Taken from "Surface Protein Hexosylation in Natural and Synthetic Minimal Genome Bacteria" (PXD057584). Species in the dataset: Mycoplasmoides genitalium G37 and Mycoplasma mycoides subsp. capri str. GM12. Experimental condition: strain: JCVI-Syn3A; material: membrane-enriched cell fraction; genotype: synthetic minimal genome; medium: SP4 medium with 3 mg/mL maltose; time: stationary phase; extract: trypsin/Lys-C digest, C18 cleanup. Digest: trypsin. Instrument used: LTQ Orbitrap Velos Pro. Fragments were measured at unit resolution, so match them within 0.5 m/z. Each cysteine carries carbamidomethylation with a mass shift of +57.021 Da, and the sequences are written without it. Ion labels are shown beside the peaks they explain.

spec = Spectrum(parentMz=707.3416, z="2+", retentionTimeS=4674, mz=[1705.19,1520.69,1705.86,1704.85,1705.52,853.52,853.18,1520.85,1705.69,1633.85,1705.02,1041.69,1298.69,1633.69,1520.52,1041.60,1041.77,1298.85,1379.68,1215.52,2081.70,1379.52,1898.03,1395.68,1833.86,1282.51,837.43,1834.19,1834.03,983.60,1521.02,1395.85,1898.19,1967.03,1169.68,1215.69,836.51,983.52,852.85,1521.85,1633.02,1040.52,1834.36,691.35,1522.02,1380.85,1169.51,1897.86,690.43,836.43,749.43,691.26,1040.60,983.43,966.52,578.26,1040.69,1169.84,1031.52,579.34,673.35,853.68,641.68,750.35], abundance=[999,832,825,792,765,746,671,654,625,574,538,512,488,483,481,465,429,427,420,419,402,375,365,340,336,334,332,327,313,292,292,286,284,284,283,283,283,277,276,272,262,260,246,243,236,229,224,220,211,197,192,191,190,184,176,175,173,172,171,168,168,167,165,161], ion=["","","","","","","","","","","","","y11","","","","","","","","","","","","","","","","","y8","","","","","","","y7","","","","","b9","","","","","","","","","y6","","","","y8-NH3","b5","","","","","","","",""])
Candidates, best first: {"DMALFSPYDVQK": "90%"}
Monoisotopic mass: 1412.6646 Da
Precursor mass error: +2.9 ppm
Share of listed intensity explained: 8%
Bonds covered: 5 of 11
Protein: Ribonucleoside-diphosphate reductase (TS59_0936, A0AAE2EI24)
Position in protein: 305-316
Observed mass: 1412.669 Da
Order taken from the database: M2-L4, P7-D9, V10-K12